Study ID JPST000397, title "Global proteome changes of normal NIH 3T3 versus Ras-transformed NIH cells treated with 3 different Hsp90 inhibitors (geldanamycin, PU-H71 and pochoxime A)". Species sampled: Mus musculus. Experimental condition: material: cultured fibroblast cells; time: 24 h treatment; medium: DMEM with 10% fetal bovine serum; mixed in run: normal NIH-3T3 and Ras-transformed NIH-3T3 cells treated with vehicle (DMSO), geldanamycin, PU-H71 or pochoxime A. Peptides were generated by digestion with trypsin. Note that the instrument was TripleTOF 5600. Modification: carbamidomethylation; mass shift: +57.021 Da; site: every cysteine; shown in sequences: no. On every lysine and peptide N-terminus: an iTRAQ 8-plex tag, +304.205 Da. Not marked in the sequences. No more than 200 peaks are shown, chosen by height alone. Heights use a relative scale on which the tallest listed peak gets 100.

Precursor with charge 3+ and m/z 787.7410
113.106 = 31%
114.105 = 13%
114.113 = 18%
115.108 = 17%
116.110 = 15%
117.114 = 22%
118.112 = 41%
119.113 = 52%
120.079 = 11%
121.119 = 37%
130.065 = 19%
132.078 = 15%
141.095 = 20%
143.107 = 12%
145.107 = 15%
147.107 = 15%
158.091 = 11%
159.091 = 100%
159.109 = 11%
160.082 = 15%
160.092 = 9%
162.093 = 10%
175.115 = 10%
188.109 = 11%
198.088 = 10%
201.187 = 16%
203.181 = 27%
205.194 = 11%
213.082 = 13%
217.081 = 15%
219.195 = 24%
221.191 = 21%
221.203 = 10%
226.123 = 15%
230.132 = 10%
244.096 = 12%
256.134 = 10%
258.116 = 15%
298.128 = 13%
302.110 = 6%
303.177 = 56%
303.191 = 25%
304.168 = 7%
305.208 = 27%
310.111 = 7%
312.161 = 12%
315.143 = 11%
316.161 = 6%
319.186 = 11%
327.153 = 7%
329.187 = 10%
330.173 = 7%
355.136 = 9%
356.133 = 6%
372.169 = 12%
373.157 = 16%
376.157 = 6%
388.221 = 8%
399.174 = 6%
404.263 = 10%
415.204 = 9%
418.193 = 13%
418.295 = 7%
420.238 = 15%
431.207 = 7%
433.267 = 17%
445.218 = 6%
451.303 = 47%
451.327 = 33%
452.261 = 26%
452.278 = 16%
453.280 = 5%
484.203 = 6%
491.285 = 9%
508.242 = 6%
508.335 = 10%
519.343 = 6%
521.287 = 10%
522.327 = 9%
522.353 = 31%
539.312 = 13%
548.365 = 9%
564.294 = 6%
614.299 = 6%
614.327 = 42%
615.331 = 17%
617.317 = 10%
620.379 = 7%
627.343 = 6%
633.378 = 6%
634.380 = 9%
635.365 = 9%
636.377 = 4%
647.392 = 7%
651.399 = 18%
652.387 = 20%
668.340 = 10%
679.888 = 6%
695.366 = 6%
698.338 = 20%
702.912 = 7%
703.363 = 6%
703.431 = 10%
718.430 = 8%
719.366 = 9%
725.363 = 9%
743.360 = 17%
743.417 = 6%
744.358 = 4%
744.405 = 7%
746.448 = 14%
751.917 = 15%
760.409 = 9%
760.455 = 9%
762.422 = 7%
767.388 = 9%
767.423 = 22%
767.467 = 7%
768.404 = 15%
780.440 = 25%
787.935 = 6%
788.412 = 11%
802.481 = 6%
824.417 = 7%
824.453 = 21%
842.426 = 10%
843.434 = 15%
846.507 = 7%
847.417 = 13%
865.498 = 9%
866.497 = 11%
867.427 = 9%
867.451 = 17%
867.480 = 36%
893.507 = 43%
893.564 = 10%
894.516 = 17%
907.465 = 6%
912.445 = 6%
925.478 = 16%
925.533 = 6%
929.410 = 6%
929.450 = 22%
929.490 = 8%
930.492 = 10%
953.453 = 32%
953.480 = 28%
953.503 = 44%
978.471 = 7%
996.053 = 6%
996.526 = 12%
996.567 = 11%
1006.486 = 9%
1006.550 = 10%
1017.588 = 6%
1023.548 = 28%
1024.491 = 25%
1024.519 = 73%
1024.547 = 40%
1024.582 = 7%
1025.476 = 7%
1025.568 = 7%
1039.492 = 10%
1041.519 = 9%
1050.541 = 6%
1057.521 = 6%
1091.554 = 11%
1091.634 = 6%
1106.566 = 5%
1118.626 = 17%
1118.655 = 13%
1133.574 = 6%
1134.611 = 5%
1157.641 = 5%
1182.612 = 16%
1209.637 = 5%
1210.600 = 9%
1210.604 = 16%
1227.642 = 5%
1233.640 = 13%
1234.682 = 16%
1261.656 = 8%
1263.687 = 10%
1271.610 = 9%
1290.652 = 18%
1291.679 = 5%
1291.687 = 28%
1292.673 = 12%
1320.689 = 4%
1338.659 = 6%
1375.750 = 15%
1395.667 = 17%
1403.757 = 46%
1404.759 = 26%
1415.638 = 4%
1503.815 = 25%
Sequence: FSLDGEAWQGVSEEAK (high, 99%)
PTMs: only the fixed ones
Molecular formula: C91[13C]14H161N25[15N]2O34
Calculated mass: 2360.2110 Da
Precursor error: -4.1 ppm
Intensity explained: 28%
Cleavages seen: 14 of 15
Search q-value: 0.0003
Measured neutral mass: 2360.201 Da
Residues the ladder does not order: A15-K16
Identified fragments: 113.106 (reporter), 114.105 (reporter), 114.113 (reporter), 115.108 (reporter), 116.110 (reporter), 117.114 (reporter), 118.112 (reporter), 119.113 (reporter), 121.119 (reporter), 159.091 (W immonium), 452.278 (b1), 453.280 (b1 isotope), 522.353 (y2), 539.312 (b2), 633.378 (y3-H2O), 634.380 (b3-H2O), 651.399 (y3), 652.387 (b3), 762.422 (y4-H2O), 767.423 (b4), 780.440 (y4), 824.453 (b5), 867.480 (y5), 953.480 (b6), 996.526 (a7), 1006.550 (y7-NH3), 1023.548 (y7), 1024.519 (b7), 1134.611 (y8-NH3), 1182.612 (a8), 1210.604 (b8), 1320.689 (y9-NH3), 1338.659 (b9), 1395.667 (b10)